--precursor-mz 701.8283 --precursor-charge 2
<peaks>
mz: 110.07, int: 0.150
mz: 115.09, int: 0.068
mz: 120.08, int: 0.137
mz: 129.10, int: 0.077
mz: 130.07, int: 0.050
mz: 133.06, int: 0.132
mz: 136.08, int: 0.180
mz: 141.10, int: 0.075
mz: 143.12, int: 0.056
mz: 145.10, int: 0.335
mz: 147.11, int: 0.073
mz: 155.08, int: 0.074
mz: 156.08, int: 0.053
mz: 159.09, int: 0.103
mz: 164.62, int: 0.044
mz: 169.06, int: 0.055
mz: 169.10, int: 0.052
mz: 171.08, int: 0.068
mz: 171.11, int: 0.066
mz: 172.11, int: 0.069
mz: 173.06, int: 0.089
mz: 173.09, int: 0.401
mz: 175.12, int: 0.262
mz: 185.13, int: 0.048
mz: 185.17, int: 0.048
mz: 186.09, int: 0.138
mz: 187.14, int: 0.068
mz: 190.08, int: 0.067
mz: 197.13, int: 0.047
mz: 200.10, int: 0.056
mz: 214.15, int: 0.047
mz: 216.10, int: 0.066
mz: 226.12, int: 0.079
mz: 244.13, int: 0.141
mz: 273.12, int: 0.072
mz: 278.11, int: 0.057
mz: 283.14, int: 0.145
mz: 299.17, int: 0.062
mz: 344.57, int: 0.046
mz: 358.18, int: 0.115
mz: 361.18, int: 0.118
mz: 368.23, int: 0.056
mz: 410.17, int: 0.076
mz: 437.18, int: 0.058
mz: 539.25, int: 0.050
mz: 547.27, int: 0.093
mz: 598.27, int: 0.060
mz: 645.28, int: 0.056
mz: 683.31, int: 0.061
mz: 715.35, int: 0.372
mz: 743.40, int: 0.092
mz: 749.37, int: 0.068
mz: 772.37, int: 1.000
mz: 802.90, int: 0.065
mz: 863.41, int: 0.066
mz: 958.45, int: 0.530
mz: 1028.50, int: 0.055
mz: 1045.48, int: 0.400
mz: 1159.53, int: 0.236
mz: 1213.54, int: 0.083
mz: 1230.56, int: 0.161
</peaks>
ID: TAANSWGPAWGER
ID confidence: confident, 99%
PTMs: none
Molecular formula: C62H87N19O19
Calculated monoisotopic mass: 1401.6426 Da
Mass error: -0.4 ppm
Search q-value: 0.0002
Protein match: Tubulointerstitial nephritis antigen-like (TINAGL1, Q9GZM7)
Residues: 422-434
Protein's organism: Homo sapiens
Termini: one end was not made by the enzyme
Residues whose order the peaks leave open: T1-A2, P8-A9, G11-E12
Identified fragments:
175.12 → y1
361.18 → y3
547.27 → y4
715.35 → y6
772.37 → y7
958.45 → y8
1045.48 → y9
1159.53 → y10
1230.56 → y11
173.09 → b2
244.13 → b3
358.18 → b4
1213.54 → y11-NH3
155.08 → b2-H2O
226.12 → b3-H2O
145.10 → a2
141.10 → PA-CO internal
169.10 → PA internal
186.09 → AN internal
273.12 → ANS internal
159.09 → imm W

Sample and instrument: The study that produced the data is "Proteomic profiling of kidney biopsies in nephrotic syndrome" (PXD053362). The biological source of the sample is Homo sapiens. Conditions of this sample: material: laser-microdissected kidney biopsy tissue (FFPE); clinical group: idiopathic nephrotic syndrome. Protease for the digest: trypsin. The fragmentation method was HCD, and the measurements were made on Orbitrap Exploris 480.